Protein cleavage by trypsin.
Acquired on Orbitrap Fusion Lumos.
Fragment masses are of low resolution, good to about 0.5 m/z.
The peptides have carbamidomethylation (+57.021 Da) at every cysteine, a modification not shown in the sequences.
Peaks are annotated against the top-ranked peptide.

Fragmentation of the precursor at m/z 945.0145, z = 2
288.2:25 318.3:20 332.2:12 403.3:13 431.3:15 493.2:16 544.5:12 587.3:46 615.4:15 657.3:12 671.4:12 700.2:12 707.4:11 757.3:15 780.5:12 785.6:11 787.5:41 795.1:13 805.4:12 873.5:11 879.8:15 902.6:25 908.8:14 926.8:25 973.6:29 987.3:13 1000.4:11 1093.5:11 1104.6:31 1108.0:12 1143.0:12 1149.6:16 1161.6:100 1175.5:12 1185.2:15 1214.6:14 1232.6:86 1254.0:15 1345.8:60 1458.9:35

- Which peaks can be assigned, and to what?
  y2 +LR at 288.2, y3 +D at 403.3, y5 +PS at 587.3, y7 +SI at 787.5, y8 +D at 902.6, y9 +A at 973.6, y10 +M at 1104.6, y11 +G at 1161.6, y12 +A at 1232.6, y13 +L at 1345.8, y14 +L at 1458.9, b3 +VFA at 318.3, b4 +I at 431.3, b5 +L at 544.5, b8 +LAG at 785.6, y12-H2O at 1214.6

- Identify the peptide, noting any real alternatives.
  * VFAILLAGMADSIPSDLR - 99%

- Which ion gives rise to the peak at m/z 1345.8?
  The ion observed at m/z 1345.8 is y13. It represents the last 13 residues (LAGMADSIPSDLR), charge 1+.

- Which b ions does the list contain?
  b3, b4, b5 and b8.